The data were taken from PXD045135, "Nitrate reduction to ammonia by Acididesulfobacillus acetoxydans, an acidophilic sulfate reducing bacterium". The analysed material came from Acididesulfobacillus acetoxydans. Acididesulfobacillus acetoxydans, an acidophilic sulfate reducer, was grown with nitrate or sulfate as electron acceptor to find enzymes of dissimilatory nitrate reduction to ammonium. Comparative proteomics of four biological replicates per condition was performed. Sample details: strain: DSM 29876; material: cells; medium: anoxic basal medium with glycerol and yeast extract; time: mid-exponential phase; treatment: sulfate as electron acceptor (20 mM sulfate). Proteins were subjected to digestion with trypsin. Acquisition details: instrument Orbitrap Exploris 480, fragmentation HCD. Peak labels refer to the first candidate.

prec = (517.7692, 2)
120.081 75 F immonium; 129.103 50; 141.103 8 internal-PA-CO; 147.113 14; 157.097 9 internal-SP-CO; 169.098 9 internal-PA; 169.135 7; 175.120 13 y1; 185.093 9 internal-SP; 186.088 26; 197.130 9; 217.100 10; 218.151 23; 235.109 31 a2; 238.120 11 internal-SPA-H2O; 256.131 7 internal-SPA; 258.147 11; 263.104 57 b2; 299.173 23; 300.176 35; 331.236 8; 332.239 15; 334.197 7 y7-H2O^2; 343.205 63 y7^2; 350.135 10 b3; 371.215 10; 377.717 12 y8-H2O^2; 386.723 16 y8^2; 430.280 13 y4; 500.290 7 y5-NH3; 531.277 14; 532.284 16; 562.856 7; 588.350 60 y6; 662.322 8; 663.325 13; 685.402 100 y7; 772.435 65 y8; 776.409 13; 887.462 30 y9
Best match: FDSPASAAIR - 0.99
Molecular formula: C45H71N13O15 | Backbone bonds with an ion: 6 of 9 | Protein match: CobQ/CobB/MinD/ParA nucleotide binding domain protein (DEACI_1027, A0A8S0WM81) | Residues: 303-312 | Protein's organism: Acididesulfobacillus acetoxydans | Precursor neutral mass: 1033.524 Da